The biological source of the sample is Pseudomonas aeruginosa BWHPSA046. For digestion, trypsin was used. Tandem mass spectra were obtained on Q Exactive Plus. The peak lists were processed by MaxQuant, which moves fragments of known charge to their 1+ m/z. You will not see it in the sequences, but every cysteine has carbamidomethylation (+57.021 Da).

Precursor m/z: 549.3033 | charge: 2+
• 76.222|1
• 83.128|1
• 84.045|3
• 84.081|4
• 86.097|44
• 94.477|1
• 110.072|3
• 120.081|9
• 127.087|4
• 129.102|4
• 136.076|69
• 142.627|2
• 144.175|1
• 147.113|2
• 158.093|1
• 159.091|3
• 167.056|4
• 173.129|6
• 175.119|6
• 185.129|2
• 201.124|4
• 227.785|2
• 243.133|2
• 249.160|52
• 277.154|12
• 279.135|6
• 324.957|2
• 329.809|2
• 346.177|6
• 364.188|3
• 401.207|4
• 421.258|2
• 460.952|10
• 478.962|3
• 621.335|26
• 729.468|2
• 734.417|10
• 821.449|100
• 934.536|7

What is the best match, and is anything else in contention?
  YLSLAEVFR, probability 99%

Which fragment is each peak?
| m/z | ion |
|---|---|
| 175.119 | y1 +R |
| 421.258 | y3 +VF |
| 621.335 | y5 +AE |
| 734.417 | y6 +L |
| 821.449 | y7 +S |
| 934.536 | y8 +L |
| 277.154 | b2 +YL |
| 364.188 | b3 +S |
| 158.093 | y1-NH3 |
| 346.177 | b3-H2O |
| 249.160 | a2 |
| 173.129 | int(LS-CO) |
| 185.129 | int(LA) |
| 201.124 | int(LS) |
| 84.045 | imm(E-H2O) |
| 86.097 | imm(L/I) |
| 120.081 | imm(F) |
| 136.076 | imm(Y) |